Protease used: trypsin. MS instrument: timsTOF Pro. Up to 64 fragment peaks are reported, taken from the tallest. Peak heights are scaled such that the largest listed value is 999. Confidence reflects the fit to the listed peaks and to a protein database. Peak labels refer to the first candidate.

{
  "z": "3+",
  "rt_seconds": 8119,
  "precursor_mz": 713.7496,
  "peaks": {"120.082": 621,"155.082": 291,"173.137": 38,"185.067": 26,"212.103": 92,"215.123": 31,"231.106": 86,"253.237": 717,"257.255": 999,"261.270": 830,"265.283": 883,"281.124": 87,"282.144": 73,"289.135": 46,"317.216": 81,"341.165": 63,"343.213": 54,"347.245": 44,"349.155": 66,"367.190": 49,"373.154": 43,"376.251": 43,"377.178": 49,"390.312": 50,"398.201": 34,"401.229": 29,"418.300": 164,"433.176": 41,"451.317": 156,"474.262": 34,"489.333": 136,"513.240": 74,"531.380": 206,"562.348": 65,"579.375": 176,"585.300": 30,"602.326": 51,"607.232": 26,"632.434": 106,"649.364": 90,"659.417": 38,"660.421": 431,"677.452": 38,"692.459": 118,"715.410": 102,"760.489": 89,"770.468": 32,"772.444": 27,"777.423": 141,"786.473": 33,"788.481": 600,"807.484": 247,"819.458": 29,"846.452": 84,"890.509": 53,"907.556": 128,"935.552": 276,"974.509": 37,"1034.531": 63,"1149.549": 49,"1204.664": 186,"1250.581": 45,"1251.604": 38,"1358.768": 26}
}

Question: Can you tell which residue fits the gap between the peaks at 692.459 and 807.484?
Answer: The match is aspartate (D): gap 115.025, residue mass 115.027.

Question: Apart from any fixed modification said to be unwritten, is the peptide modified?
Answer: The answer is yes: a TMTpro tag on the N-terminus and a TMTpro tag on K14.

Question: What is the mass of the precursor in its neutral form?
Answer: With 1.00728 as the proton mass, (m/z − 1.00728) × 3 = 2138.227 Da.

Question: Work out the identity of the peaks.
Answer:
* 451.32 = y1
* 579.38 = y2
* 692.46 = y3
* 807.48 = y4
* 418.30 = b1
* 531.38 = b2
* 660.42 = b3
* 788.48 = b4
* 935.55 = b5
* 562.35 = y2-NH3
* 770.47 = b4-H2O
* 760.49 = a4
* 907.56 = a5
* 212.10 = PGG internal
* 398.20 = PGGSV internal
* 120.08 = imm. F

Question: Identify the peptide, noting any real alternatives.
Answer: [TMTpro]-ILEQFPGGSVDLQK[TMTpro]
Estimated probability: 99%
Alternatives: n/a
Another precursor seems to contribute: [TMTpro]-ALC[Carbamidomethyl]QITDSTMLQAVER [z=3] - y4 474.26, b2 489.33, y5 602.33, b3 649.36, y6 715.41, b4 777.42, b5 890.51, y9 1034.53, y10 1149.55